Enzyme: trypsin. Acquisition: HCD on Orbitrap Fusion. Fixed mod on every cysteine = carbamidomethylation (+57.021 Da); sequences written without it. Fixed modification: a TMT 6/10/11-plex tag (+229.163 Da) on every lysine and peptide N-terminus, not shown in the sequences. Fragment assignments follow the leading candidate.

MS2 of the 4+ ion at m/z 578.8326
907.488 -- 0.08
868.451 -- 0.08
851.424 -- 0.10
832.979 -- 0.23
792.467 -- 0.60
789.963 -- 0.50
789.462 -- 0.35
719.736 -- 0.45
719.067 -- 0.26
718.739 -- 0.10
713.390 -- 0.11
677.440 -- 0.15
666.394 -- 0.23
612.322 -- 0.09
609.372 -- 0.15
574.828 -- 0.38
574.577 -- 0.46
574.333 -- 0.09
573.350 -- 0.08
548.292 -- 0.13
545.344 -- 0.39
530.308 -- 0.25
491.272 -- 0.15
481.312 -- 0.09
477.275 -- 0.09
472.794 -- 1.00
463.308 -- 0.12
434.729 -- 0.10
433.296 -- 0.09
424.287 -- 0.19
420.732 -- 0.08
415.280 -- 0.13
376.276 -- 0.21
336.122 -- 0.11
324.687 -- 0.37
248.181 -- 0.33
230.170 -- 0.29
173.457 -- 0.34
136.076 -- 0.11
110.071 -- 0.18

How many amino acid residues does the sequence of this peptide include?
14 residues in total.

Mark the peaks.
376.276,y1 +K
481.312,y4++ +NNK
545.344,y6++ +GA
609.372,y7++ +Q
666.394,y8++ +N
832.979,y11++ +GYL
324.687,b3++ +RFD
868.451,b5 +GY
434.729,b5++
491.272,b6++ +L
548.292,b7++ +N
612.322,b8++ +Q
851.424,b5-NH3
574.333,p-H2O++++
574.577,p-NH3++++
136.076,imm Y
230.170,cleaved tag
574.828,p-NH3++++ isotope

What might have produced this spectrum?
RFDGYLNQGANNKK
Conf.: firm
Could also be: none

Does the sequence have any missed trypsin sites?
Yes; the enzyme missed 2, after R1 and K13.

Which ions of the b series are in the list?
b3, b5, b6, b7 and b8.

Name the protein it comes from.
Long-chain fatty acid transport protein 4 (SLC27A4, Q6P1M0), residues 459 to 472.

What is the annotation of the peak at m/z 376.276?
The ion y1 accounts for m/z 376.276: the last residue (K), charge 1+.